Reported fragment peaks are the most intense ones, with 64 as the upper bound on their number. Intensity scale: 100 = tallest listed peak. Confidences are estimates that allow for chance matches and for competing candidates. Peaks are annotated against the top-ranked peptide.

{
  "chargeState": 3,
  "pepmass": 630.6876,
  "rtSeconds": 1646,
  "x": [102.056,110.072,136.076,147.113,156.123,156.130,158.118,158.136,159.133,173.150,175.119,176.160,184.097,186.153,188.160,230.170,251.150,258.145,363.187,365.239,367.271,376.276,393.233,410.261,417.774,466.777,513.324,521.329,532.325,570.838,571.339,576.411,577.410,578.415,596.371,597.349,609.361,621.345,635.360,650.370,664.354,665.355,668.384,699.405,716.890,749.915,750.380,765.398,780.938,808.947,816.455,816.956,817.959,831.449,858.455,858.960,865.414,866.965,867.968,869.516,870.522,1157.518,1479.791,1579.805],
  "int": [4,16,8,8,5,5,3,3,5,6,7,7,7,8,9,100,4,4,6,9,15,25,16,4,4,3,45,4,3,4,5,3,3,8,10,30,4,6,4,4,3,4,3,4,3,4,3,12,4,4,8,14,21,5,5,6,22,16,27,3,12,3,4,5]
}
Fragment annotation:
376.28,y1
367.27,y2²⁺
513.32,y4²⁺
570.84,y5²⁺
635.36,y6²⁺
393.23,b1
621.35,b2
865.41,b4
1157.52,b6
365.24,a1
650.37,YEK[TMT6plex] internal
765.40,DYEK[TMT6plex] internal
102.06,imm E
136.08,imm Y
230.17,tag ion
571.34,y5²⁺ isotope
Rank 1: [TMT6plex]-YK[Succinyl]EDYEK[TMT6plex]K[TMT6plex]
Chance of being right: 0.90
Theoretical neutral mass: 1889.0391 Da | Explained intensity: 45% | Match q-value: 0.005

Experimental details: The sample is from Mus musculus. Sample conditions: strain: C57BL/6 background; material: tibialis anterior muscle; health: mixed: healthy and Duchenne muscular dystrophy models; time: 80 weeks of age; multiplexed genotypes: wild type, mdx, mdx52 (3 mice each); fraction: IEF fraction 47. Enzymatic digestion was performed using trypsin. Fragmentation by HCD; spectra measured on Q Exactive.